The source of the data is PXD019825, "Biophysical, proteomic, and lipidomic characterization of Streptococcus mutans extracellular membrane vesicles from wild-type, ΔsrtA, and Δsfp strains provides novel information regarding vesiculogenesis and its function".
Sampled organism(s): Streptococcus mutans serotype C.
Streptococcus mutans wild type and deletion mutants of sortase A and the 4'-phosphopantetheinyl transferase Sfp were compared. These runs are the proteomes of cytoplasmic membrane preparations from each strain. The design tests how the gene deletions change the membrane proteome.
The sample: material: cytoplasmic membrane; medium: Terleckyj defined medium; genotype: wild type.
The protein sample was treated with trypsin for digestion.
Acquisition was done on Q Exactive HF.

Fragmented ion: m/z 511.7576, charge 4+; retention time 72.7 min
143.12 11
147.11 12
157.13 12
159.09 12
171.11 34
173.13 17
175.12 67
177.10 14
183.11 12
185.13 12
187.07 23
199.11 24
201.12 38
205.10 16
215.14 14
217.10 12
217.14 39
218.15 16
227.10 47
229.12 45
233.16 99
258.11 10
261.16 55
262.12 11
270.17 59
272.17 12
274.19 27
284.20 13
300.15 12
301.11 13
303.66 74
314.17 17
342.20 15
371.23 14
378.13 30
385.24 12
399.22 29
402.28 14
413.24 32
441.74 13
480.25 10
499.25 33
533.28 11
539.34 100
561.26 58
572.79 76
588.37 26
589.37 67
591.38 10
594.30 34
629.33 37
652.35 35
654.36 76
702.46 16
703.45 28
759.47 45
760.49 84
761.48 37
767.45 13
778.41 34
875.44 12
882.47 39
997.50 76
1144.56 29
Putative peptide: FLADNPEIFDDIDHKVR
Reliability: 99%
Calculated monoisotopic mass: 2043.0062 Da
Precursor error: -2.4 ppm
Intensity explained: 56%
Cleavages seen: 12 of 16
Taxon: Streptococcus mutans
Observed mass: 2043.001 Da
Residues the ladder does not order: F1-L2, A3-N5, P6-E7
Fragment annotation: 175.12: y1; 274.19: y2; 402.28: y3; 539.34: y4; 270.17: y4²⁺; 654.36: y5; 767.45: y6; 882.47: y7; 441.74: y7²⁺; 997.50: y8; 499.25: y8²⁺; 1144.56: y9; 572.79: y9²⁺; 629.33: y10²⁺; 261.16: b2; 561.26: b5; 233.16: a2; 157.13: internal-LA-CO; 185.13: internal-LA; 187.07: internal-AD; 199.11: internal-PE-CO; 201.12: internal-DI-CO; 227.10: internal-PE; 229.12: internal-DI; 300.15: internal-LAD; 301.11: internal-ADN; 378.13: internal-FDD; 480.25: internal-DHKV